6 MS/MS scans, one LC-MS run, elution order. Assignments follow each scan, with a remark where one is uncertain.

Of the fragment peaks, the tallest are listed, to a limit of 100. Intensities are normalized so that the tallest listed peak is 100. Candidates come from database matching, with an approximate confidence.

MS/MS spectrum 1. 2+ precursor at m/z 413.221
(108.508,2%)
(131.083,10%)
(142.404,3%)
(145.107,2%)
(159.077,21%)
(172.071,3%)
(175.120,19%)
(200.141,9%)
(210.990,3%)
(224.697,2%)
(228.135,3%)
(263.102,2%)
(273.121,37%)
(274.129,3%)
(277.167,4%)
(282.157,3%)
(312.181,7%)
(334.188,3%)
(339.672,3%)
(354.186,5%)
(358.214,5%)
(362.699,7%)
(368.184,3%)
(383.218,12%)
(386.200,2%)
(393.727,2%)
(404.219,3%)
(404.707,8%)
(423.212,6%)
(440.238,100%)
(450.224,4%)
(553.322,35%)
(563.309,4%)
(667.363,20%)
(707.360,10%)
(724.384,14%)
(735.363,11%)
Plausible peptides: {"TGNIGAHR": "very strong, 99%"}
Backbone bonds with an ion: 7 of 7
Peak assignments:
175.120 → y1
312.181 → y2
383.218 → y3
440.238 → y4
553.322 → y5
277.167 → y5²⁺
667.363 → y6
334.188 → y6²⁺
724.384 → y7
362.699 → y7²⁺
159.077 → b2
273.121 → b3
386.200 → b4
423.212 → y4-NH3
707.360 → y7-NH3
354.186 → y7-NH3²⁺
131.083 → a2
404.219 → prec-H2O²⁺
404.707 → prec-NH3²⁺
172.071 → internal GN
200.141 → internal NI-CO
228.135 → internal NI

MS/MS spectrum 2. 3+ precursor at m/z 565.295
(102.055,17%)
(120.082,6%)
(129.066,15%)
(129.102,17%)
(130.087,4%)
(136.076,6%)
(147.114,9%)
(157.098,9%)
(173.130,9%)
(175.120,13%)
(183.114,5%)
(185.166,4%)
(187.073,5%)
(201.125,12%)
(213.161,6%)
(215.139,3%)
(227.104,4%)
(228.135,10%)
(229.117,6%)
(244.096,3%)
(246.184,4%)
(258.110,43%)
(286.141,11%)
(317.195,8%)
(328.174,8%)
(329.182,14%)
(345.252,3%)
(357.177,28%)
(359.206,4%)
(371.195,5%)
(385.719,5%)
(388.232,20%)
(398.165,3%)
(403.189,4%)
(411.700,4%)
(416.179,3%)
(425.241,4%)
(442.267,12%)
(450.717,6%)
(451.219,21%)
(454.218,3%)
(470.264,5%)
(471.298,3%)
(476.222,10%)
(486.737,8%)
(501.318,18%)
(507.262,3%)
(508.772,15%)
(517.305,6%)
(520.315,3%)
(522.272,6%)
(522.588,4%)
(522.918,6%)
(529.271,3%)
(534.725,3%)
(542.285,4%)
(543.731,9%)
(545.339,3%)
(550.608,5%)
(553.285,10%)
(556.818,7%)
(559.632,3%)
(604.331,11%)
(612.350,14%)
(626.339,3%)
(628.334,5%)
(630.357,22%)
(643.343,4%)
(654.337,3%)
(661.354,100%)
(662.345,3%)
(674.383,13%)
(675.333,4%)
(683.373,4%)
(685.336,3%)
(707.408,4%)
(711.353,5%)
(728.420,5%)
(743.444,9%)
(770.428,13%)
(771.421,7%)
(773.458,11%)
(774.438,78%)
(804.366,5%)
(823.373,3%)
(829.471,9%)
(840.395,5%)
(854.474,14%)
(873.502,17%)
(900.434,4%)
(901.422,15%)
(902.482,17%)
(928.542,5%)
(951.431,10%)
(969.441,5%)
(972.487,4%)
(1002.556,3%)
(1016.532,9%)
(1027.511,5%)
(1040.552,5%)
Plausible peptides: {"GRNPQTGEE[Dehydrated]IEIAAAR": "strong, 85%"}
Backbone bonds with an ion: 11 of 15
Peak assignments:
175.120 → y1
317.195 → y3
388.232 → y4
501.318 → y5
630.357 → y6
743.444 → y7
854.474 → y8
1040.552 → y10
328.174 → b3
553.285 → b5
654.337 → b6
711.353 → b7
840.395 → b8
951.431 → b9
476.222 → b9²⁺
612.350 → y6-H2O
675.333 → y13-NH3²⁺
823.373 → b8-NH3
411.700 → b8-H2O²⁺
626.339 → a6
102.055 → imm(E)

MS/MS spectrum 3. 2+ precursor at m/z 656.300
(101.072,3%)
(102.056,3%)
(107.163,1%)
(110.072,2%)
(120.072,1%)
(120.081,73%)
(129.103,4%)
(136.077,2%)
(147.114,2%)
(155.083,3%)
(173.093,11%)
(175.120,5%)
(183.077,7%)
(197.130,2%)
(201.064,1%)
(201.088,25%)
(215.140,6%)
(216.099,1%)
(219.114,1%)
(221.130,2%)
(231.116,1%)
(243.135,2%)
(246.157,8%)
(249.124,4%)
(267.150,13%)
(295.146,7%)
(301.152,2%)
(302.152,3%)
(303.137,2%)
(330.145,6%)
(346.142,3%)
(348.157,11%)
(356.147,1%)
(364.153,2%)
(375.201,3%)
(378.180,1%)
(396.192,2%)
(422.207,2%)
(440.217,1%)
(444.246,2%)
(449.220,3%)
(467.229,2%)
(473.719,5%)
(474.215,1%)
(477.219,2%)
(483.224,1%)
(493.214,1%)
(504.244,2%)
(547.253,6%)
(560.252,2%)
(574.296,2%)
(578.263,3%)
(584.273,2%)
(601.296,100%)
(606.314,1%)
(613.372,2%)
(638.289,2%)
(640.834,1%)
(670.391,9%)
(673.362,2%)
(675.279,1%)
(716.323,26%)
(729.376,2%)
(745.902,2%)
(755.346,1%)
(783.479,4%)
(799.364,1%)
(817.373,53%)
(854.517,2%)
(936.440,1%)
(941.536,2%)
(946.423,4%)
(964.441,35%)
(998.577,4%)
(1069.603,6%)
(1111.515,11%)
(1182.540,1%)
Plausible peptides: no confident match

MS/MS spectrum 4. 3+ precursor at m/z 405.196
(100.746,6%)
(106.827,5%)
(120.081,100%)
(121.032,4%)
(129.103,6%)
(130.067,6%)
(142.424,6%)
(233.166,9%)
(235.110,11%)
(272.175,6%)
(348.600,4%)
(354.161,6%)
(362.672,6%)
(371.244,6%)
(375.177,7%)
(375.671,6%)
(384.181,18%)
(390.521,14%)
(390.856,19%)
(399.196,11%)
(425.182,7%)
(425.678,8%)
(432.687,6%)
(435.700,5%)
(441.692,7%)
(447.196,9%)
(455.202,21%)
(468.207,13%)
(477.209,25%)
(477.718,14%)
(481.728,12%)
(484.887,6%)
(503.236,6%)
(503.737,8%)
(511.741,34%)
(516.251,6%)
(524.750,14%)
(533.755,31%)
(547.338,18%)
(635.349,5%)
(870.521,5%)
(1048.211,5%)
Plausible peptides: {"FLADWATVPR with a calcium ion in place of two protons (+37.947 Da) (unlocalised)": "strong, 90%"}
Peak assignments:
272.175 → y2
371.244 → y3
441.692 → y7²⁺
477.209 → y8²⁺
533.755 → y9²⁺
432.687 → y7-H2O²⁺
468.207 → y8-H2O²⁺
524.750 → y9-H2O²⁺
233.166 → a2
399.196 → prec-H2O³⁺
120.081 → imm(F)

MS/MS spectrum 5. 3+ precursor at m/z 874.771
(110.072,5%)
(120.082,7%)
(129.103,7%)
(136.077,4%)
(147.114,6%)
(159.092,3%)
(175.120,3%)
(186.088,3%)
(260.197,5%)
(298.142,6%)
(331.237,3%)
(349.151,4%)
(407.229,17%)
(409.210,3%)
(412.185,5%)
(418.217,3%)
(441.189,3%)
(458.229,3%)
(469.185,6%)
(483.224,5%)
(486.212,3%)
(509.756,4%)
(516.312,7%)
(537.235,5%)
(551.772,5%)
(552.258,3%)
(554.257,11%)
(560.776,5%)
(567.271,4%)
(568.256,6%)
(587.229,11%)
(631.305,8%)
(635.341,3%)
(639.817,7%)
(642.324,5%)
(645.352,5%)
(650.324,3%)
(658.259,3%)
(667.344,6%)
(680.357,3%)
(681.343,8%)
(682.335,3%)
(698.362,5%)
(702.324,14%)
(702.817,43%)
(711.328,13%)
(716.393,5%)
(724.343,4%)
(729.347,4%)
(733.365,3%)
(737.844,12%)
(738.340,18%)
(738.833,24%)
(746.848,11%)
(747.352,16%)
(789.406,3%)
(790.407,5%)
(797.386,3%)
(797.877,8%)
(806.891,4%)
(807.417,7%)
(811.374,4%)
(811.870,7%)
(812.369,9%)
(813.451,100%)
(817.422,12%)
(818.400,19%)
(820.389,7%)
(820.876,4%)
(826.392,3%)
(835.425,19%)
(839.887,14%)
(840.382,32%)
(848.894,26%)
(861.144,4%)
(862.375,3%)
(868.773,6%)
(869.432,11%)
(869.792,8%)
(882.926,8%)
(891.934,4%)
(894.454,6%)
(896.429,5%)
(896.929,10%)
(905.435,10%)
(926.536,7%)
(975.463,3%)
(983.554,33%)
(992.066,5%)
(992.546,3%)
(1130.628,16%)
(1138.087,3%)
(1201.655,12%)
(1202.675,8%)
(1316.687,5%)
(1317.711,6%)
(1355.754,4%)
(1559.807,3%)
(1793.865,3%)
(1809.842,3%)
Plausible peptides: {"QGYHVLHPMGWDAFGLPAENAAIK": "very strong, 99%"}
Backbone bonds with an ion: 19 of 23
Peak assignments:
147.114 → y1
260.197 → y2
331.237 → y3
516.312 → y5
645.352 → y6
716.393 → y7
813.451 → y8
407.229 → y8²⁺
926.536 → y9
983.554 → y10
1130.628 → y11
1201.655 → y12
1316.687 → y13
1559.807 → y15
894.454 → y17²⁺
186.088 → b2
349.151 → b3
486.212 → b4
698.362 → b6
835.425 → b7
418.217 → b7²⁺
560.776 → b10²⁺
711.328 → b12²⁺
746.848 → b13²⁺
820.389 → b14²⁺
848.894 → b15²⁺
1809.842 → b16
905.435 → b16²⁺
129.103 → y1-H2O
650.324 → y13-NH3²⁺
469.185 → b4-NH3
567.271 → b5-H2O
568.256 → b5-NH3
680.357 → b6-H2O
681.343 → b6-NH3
817.422 → b7-H2O
818.400 → b7-NH3
409.210 → b7-H2O²⁺
458.229 → b8-NH3²⁺
551.772 → b10-H2O²⁺
552.258 → b10-NH3²⁺
702.324 → b12-H2O²⁺
702.817 → b12-NH3²⁺
737.844 → b13-H2O²⁺
738.340 → b13-NH3²⁺
811.374 → b14-H2O²⁺
811.870 → b14-NH3²⁺
839.887 → b15-H2O²⁺
840.382 → b15-NH3²⁺
896.429 → b16-H2O²⁺
896.929 → b16-NH3²⁺
868.773 → prec-H2O³⁺
298.142 → internal PAE
412.185 → internal PAEN
483.224 → internal PAENA
554.257 → internal PAENAA
587.229 → internal PMGWD
110.072 → imm(H)
120.082 → imm(F)
136.077 → imm(Y)
159.092 → imm(W)
747.352 → b13²⁺ iso1
812.369 → b14-NH3²⁺ iso1

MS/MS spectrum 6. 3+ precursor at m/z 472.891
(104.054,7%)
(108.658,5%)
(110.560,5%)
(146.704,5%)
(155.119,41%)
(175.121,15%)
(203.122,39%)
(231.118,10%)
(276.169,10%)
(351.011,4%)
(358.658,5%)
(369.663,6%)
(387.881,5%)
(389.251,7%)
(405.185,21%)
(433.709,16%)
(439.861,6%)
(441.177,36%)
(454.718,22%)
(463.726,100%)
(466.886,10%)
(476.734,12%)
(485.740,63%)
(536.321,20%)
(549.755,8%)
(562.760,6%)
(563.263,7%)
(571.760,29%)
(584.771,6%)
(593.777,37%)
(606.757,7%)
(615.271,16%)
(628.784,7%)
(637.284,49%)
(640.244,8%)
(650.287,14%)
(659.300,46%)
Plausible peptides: {"VMTDPIADFLTR with a calcium ion in place of two protons (+37.947 Da) (unlocalised)": "strong, 90%"}
Peak assignments:
175.121 → y1
276.169 → y2
389.251 → y3
536.321 → y4
485.740 → y8²⁺
593.777 → y10²⁺
659.300 → y11²⁺
231.118 → b2
476.734 → y8-H2O²⁺
584.771 → y10-H2O²⁺
650.287 → y11-H2O²⁺
203.122 → a2
466.886 → prec-H2O³⁺
104.054 → imm(M)

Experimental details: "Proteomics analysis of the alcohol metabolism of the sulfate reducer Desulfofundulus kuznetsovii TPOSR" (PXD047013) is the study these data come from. The origin of the sample is Desulfofundulus sp. TPOSR. Peptides were produced with trypsin as the protease. Spectra from Orbitrap Exploris 480, fragmentation method HCD.